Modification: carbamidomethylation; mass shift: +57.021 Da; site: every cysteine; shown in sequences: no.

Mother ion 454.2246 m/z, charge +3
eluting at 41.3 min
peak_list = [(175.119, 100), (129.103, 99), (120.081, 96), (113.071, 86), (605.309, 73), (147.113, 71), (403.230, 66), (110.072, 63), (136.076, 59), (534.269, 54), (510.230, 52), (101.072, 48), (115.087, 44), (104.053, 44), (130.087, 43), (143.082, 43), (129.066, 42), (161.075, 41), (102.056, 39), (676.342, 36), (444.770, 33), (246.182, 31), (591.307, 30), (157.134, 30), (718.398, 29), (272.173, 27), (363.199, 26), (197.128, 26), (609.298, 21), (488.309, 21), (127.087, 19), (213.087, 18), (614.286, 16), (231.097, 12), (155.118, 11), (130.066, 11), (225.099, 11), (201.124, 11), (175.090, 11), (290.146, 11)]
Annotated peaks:
| m/z | ion |
|---|---|
| 175.119 | y1 |
| 290.146 | y2 |
| 403.230 | y3 |
| 534.269 | y4 |
| 605.309 | y5 |
| 676.342 | y6 |
| 143.082 | b2 |
| 614.286 | b8 |
| 115.087 | a2 |
| 101.072 | immonium Q |
| 104.053 | immonium M |
First choice: AASQGAAGAAAMLDR
How sure: very high
Mods: none
Error: -3.3 ppm
Matched intensity: 33%
Bond coverage: 8 of 14
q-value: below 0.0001
From protein: Sel1 domain protein repeat-containing protein (Pden_4745, A1BBB2)
Protein positions: 392-406
Taxon: Paracoccus denitrificans
Order not fixed by the main ion series: S3-G8

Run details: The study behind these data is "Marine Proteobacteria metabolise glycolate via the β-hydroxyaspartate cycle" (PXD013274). The biological source of the sample is Paracoccus denitrificans PD1222. Sample details: strain: PD1222; material: cells; time: mid-exponential phase; extract: SDS lysate, tryptic peptides (SP3). Cleavage enzyme: trypsin. Which instrument? Q Exactive.